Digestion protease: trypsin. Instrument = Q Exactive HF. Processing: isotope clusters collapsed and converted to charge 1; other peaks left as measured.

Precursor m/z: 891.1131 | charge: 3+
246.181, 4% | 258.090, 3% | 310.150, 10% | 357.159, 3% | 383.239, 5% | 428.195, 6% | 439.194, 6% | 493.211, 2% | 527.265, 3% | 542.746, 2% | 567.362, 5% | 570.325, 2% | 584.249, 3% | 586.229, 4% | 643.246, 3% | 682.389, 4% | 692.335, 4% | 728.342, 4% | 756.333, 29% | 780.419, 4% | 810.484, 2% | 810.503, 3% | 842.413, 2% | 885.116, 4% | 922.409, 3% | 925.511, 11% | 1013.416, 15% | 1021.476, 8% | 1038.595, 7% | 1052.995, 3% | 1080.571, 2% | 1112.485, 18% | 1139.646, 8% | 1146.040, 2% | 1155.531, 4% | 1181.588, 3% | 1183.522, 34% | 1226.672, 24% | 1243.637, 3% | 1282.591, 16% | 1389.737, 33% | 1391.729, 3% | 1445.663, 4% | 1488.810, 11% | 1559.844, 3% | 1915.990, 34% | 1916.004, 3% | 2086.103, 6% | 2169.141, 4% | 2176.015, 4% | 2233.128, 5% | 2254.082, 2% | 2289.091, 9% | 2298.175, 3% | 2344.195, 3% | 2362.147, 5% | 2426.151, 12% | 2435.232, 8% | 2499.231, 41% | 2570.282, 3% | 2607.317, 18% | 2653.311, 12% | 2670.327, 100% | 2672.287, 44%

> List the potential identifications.
TAHEM[+15.9949]GIPC[+57.0215]VAVYSTIDKDALHVK (0.99)

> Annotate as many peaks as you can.
2499.23 (y22) | 1183.52 (b11) | 1915.99 (y17) | 1389.74 (y12) | 756.33 (b7) | 1226.67 (y11) | 1112.49 (b10) | 1282.59 (b12) | 1013.42 (b9) | 2426.15 (b22) | 925.51 (y8) | 1488.81 (y13) | 310.15 (b3) | 2289.09 (b21) | 2435.23 (y22-CH4SO) | 1139.65 (y10) | 1038.60 (y9) | 2086.10 (y19) | 439.19 (b4) | 428.20 (GIPC[+57.0215] internal) | 2362.15 (b22-CH4SO) | 567.36 (y5) | 383.24 (y3) | 2233.13 (y20) | 728.34 (a7) | 2169.14 (y20-CH4SO) | 246.18 (y2) | 1445.66 (b13) | 2176.02 (b20) | 692.34 (b7-CH4SO) | 885.12 (precursor-H2O+++) | 1155.53 (a11) | 586.23 (b5) | 682.39 (y6) | 780.42 (y14++) | 643.25 (b6) | 1559.84 (y14) | 527.27 (PC[+57.0215]VAV internal) | 258.09 (PC[+57.0215] internal) | 357.16 (PC[+57.0215]V internal) | 1181.59 (y21++) | 2344.20 (y21-H2O) | 2570.28 (y23) | 1053.00 (b19++) | 2298.18 (y21-CH4SO) | 810.48 (y7) | 570.33 (y10++)

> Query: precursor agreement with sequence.
Error +1.1 ppm vs. calculated m/z 891.1121.

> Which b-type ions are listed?
b3, b4, b5, b6, b7, b9, b10, b11, b12, b13, b19, b20, b21 and b22.